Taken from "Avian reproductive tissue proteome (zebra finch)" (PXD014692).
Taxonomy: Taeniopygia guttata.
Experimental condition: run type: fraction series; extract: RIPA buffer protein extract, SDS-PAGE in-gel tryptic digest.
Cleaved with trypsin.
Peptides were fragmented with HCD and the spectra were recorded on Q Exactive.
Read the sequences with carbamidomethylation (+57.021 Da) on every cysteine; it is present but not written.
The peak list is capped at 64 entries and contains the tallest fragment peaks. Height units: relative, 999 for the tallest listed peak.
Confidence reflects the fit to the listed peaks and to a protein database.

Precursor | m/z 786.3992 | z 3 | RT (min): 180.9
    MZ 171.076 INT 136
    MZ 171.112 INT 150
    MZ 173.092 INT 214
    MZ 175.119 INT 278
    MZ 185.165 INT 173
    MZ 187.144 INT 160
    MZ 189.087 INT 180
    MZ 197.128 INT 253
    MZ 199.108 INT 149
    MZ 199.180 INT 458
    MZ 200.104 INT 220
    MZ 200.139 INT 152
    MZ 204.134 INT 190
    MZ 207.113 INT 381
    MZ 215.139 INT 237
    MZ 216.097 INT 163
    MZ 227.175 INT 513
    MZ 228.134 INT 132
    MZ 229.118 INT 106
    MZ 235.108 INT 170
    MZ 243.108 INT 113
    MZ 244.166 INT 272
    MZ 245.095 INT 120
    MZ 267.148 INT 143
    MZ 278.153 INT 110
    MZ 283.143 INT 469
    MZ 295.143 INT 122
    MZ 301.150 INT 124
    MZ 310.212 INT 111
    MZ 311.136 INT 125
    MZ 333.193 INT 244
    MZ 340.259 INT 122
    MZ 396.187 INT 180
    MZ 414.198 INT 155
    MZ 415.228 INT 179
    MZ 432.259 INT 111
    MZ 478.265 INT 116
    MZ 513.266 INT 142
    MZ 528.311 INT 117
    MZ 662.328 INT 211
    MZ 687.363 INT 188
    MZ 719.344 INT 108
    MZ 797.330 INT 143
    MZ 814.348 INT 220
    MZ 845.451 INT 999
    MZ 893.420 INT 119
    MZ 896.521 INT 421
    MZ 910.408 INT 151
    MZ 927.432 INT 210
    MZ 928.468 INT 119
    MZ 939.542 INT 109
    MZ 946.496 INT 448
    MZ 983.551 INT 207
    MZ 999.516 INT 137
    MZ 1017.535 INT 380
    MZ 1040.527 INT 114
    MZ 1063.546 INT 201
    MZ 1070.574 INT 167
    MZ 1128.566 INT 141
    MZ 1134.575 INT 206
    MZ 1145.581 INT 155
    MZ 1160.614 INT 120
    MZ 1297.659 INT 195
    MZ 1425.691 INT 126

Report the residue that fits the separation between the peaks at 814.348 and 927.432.
The spacing comes out at 113.084. That corresponds to leucine or isoleucine (L/I), residue mass 113.084.

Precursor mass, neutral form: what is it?
2356.176 Da, obtained as 3 × (m/z − 1.00728).

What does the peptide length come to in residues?
Residue count: 20.

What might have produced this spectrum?
YFNQNFLLTAQATPTNTVWK
Estimated confidence: confident

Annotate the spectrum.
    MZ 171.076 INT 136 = ?
    MZ 171.112 INT 150 = ?
    MZ 173.092 INT 214 = ?
    MZ 175.119 INT 278 = ?
    MZ 185.165 INT 173 = ?
    MZ 187.144 INT 160 = ?
    MZ 189.087 INT 180 = ?
    MZ 197.128 INT 253 = ?
    MZ 199.108 INT 149 = ?
    MZ 199.180 INT 458 = ?
    MZ 200.104 INT 220 = ?
    MZ 200.139 INT 152 = ?
    MZ 204.134 INT 190 = ?
    MZ 207.113 INT 381 = ?
    MZ 215.139 INT 237 = ?
    MZ 216.097 INT 163 = ?
    MZ 227.175 INT 513 = ?
    MZ 228.134 INT 132 = ?
    MZ 229.118 INT 106 = ?
    MZ 235.108 INT 170 = ?
    MZ 243.108 INT 113 = ?
    MZ 244.166 INT 272 = ?
    MZ 245.095 INT 120 = ?
    MZ 267.148 INT 143 = ?
    MZ 278.153 INT 110 = ?
    MZ 283.143 INT 469 = a2+
    MZ 295.143 INT 122 = ?
    MZ 301.150 INT 124 = internal-TAQ
    MZ 310.212 INT 111 = ?
    MZ 311.136 INT 125 = b2+
    MZ 333.193 INT 244 = y2+
    MZ 340.259 INT 122 = ?
    MZ 396.187 INT 180 = ?
    MZ 414.198 INT 155 = internal-TPTN
    MZ 415.228 INT 179 = y3-NH3+
    MZ 432.259 INT 111 = y3+
    MZ 478.265 INT 116 = ?
    MZ 513.266 INT 142 = internal-PTNTV
    MZ 528.311 INT 117 = ?
    MZ 662.328 INT 211 = ?
    MZ 687.363 INT 188 = ?
    MZ 719.344 INT 108 = ?
    MZ 797.330 INT 143 = b6-NH3+
    MZ 814.348 INT 220 = b6+
    MZ 845.451 INT 999 = y7+
    MZ 893.420 INT 119 = ?
    MZ 896.521 INT 421 = ?
    MZ 910.408 INT 151 = b7-NH3+
    MZ 927.432 INT 210 = b7+
    MZ 928.468 INT 119 = ?
    MZ 939.542 INT 109 = ?
    MZ 946.496 INT 448 = y8+
    MZ 983.551 INT 207 = ?
    MZ 999.516 INT 137 = y9-H2O+
    MZ 1017.535 INT 380 = y9+
    MZ 1040.527 INT 114 = b8+
    MZ 1063.546 INT 201 = ?
    MZ 1070.574 INT 167 = ?
    MZ 1128.566 INT 141 = y10-NH3+
    MZ 1134.575 INT 206 = ?
    MZ 1145.581 INT 155 = y10+
    MZ 1160.614 INT 120 = ?
    MZ 1297.659 INT 195 = ?
    MZ 1425.691 INT 126 = ?

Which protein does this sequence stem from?
NTF2-related export protein (NXT2, A0A674HCV4), residues 110 to 129.

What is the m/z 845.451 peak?
The peak at m/z 845.451 is the ion y7+, which here means the last 7 residues (PTNTVWK), charge 1+.